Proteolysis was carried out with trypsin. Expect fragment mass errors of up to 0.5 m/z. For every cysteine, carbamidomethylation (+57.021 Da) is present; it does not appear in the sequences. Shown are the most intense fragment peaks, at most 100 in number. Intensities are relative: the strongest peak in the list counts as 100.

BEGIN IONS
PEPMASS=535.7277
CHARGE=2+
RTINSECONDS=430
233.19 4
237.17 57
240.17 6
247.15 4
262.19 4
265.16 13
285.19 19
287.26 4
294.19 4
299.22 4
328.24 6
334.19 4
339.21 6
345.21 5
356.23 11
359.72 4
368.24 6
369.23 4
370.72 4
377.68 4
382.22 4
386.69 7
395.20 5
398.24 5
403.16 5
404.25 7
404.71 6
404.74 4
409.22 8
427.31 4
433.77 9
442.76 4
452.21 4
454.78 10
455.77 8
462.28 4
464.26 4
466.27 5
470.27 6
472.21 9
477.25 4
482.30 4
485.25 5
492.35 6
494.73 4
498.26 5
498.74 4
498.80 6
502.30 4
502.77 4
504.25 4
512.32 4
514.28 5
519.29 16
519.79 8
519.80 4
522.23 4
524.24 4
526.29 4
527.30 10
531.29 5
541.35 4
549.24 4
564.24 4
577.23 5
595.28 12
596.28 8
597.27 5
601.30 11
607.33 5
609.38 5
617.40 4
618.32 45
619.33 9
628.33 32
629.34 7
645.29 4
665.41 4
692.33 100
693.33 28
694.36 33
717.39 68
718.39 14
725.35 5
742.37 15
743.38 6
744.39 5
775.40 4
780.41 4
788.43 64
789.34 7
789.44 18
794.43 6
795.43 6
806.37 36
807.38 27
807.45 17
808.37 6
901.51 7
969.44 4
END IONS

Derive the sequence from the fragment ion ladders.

The precursor at m/z 535.7277, charge 2+, has a neutral mass of 1069.441 Da.

y ladder from the C-terminus, baseline water + proton = 19.018:
y2 294.19: +275.17 = a gap, perhaps C(+57.02) + D, or F + K/Q, or K/Q + M(+15.99)
y3 409.22: +115.03 = D
y4 524.24: +115.02 = D
y5 595.28: +71.04 = A
y6 692.33: +97.05 = P
y7 806.37: +114.04 = N
y8 969.44: +163.07 = Y
Subtracting the last y ion from MH+: 101.01 = T

These singly charged ions give only part of the sequence: TYNPADD<gap 275.17>.

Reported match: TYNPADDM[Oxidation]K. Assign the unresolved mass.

- M[Oxidation]K: calculated 275.130, observed 275.17
Its calculated mass is 1069.439 Da, and the precursor gives 1069.441.

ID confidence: 0.99
Fragment matches:
ion	m/z
y2+	294.19
y3+	409.22
y4+	524.24
y5+	595.28
y6+	692.33
y7+	806.37
y8+	969.44
b2+	265.16
y5-H2O+	577.23
b2-H2O+	247.15
b6-NH3+	645.29
a2+	237.17
a5+	519.29
y6+ iso1	693.33